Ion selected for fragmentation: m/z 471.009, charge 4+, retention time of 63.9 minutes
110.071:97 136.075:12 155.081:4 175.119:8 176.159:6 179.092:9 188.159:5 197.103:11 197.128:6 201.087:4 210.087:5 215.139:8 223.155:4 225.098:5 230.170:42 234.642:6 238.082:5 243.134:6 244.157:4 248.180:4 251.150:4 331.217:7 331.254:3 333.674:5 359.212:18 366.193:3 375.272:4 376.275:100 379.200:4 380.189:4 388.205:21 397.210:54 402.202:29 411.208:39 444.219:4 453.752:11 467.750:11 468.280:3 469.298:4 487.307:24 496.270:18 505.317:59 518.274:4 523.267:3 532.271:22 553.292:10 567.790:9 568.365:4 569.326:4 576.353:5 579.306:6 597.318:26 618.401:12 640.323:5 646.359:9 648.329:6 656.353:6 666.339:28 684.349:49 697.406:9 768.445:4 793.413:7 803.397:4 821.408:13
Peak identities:
376.275,y(1) +K[TMT6plex]
505.317,y(2) +E
618.401,y(3) +L
359.212,b(1) +[TMT6plex]-E
496.270,b(2) +H
597.318,b(3) +T
684.349,b(4) +S
821.408,b(5) +H
411.208,b(5)++
467.750,b(6)++ +L
532.271,b(7)++ +E
567.790,b(8)++ +A
487.307,y(2)-H2O
244.157,y(2)-H2O++
579.306,b(3)-H2O
666.339,b(4)-H2O
333.674,b(4)-H2O++
803.397,b(5)-H2O
402.202,b(5)-H2O++
523.267,b(7)-H2O++
331.217,a(1)
468.280,a(2)
569.326,a(3)
656.353,a(4)
793.413,a(5)
197.103,SH-CO internal
201.087,EA internal
215.139,LE-CO internal
223.155,HL-CO internal
225.098,SH internal
243.134,LE internal
251.150,HL internal
110.071,immonium H
230.170,whole tag
What it could be:
* [TMT6plex]-EHTSHLEAELEK[TMT6plex] - 0.99
Modifications: a TMT 6/10/11-plex tag on the N-terminus and a TMT 6/10/11-plex tag on K12
Elemental formula: C76[13C]8H135N19[15N]2O27
Theoretical neutral mass: 1880.0045 Da
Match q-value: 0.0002
Source protein: Ribosome-binding protein 1 (RRBP1, Q9P2E9)
Species: Homo sapiens
Precursor neutral mass: 1880.007 Da
Order taken from the database: none

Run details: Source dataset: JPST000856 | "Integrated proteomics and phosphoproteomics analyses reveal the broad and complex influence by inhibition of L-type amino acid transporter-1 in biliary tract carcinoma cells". Source organism: Homo sapiens. The sample: strain: KKU-100; material: biliary tract cancer cells; extract: whole proteome. The sample was digested using trypsin. Tandem mass spectra were obtained on Q Exactive.